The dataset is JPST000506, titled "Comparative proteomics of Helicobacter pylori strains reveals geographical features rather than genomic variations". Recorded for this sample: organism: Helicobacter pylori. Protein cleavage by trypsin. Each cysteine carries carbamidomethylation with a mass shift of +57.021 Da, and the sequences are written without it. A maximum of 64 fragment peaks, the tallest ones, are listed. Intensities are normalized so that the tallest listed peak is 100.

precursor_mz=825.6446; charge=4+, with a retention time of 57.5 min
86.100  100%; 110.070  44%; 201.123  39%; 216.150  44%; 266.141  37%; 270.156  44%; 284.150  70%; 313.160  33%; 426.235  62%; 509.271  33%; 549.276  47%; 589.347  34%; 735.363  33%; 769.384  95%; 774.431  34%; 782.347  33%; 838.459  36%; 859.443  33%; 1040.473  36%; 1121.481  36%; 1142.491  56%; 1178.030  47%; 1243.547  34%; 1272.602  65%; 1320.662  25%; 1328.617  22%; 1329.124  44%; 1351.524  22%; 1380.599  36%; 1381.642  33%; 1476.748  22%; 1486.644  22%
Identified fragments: y6 = 769.38, y9 = 1142.49, y10 = 1243.55, y11 = 1380.60, y18++ = 1121.48, y19++ = 1178.03, y22++ = 1328.62, b2 = 201.12, b5-H2O = 426.24, immonium L/I = 86.10, immonium H = 110.07, y22++ isotope = 1329.12
Possible identities:
  LSSGVSILSTLYSTHQNMHTEEDYQTMAR [90%]
Elemental formula: C139H219N39O50S2; Monoisotopic mass: 3298.5234 Da; Share of listed intensity explained: 45%; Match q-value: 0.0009; Protein's organism: Helicobacter pylori; Observed mass: 3298.549 Da